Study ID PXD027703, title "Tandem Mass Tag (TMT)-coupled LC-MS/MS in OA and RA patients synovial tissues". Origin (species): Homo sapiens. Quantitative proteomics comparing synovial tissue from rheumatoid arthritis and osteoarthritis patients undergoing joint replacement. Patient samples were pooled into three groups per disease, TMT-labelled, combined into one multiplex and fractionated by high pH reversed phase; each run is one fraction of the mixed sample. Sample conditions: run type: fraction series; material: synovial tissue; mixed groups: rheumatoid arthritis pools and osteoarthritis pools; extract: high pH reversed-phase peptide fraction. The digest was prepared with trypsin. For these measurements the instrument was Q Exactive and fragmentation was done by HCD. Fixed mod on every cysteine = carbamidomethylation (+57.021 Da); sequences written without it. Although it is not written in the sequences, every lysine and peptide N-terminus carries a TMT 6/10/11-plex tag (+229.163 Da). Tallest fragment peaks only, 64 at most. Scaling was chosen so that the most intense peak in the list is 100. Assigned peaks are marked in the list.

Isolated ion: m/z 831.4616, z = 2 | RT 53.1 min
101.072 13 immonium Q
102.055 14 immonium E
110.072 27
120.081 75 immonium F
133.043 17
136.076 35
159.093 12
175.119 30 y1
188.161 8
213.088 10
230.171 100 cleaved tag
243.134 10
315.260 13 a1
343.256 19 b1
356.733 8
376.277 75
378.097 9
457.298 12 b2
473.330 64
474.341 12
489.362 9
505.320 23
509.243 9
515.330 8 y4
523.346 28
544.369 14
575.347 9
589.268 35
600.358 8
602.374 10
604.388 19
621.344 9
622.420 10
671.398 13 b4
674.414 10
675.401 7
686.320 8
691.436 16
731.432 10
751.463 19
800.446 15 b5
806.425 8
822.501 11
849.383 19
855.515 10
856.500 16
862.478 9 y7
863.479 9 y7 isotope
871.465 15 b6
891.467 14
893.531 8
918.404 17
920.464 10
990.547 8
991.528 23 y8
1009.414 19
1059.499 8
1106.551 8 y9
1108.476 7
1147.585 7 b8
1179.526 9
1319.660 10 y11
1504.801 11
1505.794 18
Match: LNVDEAFEQLVR (near certain, 99%)
Mods: only the fixed ones | Mass error: +6.0 ppm | Backbone bonds with an ion: 8 of 11 | Source protein: Ras-related protein R-Ras (RRAS, P10301) | Residues: 177-188 | Residues the ladder does not order: F7-E8, Q9-V11